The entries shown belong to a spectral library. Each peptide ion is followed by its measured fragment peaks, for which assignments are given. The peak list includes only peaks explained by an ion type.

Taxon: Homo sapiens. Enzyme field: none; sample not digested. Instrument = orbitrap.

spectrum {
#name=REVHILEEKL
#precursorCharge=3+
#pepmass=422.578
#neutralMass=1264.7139
132.102 <15>[y1] 260.198 <6>[y2] 286.152 <8>[b2] 357.225 <11>[a3] 371.229 <6>[y3-H2O] 372.177 <2>[internal LEE] 385.220 <19>[b3] 389.241 <2>[y3] 494.284 <38>[a4] 500.273 <4>[y4-H2O]
505.252 <4>[b4-NH3] 518.282 <4>[y4] 522.280 <100>[b4] 607.370 <15>[a5] 631.369 <4>[y5] 635.364 <31>[b5] 720.454 <7>[a6] 748.454 <11>[b6] 849.498 <5>[a7] 877.493 <17>[b7]
978.537 <5>[a8] 1006.541 <8>[b8]
}
Reliability: 99%

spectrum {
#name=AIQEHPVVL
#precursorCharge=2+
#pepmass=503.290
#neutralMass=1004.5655
132.102 <27>[y1] 157.134 <100>[a2] 185.129 <15>[b2] 231.171 <14>[y2] 296.198 <8>[internal PVV] 313.188 <5>[b3] 334.188 <7>[internal HPV] 377.158 <14>[internal QEH-H2O] 395.168 <29>[internal QEH] 427.293 <11>[y4]
463.232 <4>[internal EHPV] 551.295 <17>[a5] 564.352 <5>[y5] 579.290 <25>[b5] 676.340 <12>[b6] 747.418 <18>[a7] 775.411 <23>[b7] 803.443 <9>[y7-H2O] 804.430 <7>[y7-NH3] 821.453 <8>[y7]
874.482 <7>[b8]
}
Reliability: 99%

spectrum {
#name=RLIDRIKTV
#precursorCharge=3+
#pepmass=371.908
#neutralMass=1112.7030
219.134 <7>[y2] 270.194 <14>[b2] 383.277 <7>[b3] 398.288 <7>[internal RIK] 498.305 <32>[b4] 637.380 <18>[b5-NH3] 654.409 <59>[b5] 750.465 <11>[b6-NH3] 767.488 <14>[b6] 878.553 <21>[b7-NH3]
895.586 <100>[b7] 968.639 <45>[a8] 978.624 <23>[b8-H2O] 996.633 <18>[b8]
}
Reliability: 99%

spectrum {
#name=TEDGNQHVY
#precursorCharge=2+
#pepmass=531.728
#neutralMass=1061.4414
136.076 <14>[imm Y] 182.082 <7>[y1] 203.103 <100>[a2] 213.088 <6>[b2-H2O] 231.098 <30>[b2] 281.150 <3>[y2] 287.099 <5>[internal DGN] 365.194 <3>[internal QHV] 380.168 <3>[internal NQH] 415.159 <6>[internal DGNQ]
418.210 <20>[y3] 437.190 <12>[internal GNQH] 528.256 <3>[y4-H2O] 529.241 <4>[y4-NH3] 717.337 <9>[y6] 815.333 <6>[y7-NH3] 832.361 <18>[y7] 943.395 <3>[y8-H2O]
}
Reliability: 99%

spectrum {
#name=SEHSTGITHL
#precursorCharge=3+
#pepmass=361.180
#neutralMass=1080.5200
132.102 <12>[y1] 189.088 <14>[a2] 251.152 <15>[y2-H2O] 269.162 <100>[y2] 336.131 <43>[b3-H2O] 352.202 <13>[y3-H2O] 354.142 <36>[b3] 370.210 <90>[y3] 423.164 <9>[b4-H2O] 441.174 <12>[b4]
483.293 <9>[y4] 540.316 <26>[y5] 581.232 <24>[b6-H2O] 599.245 <12>[b6] 728.396 <12>[y7]
}
Reliability: 99%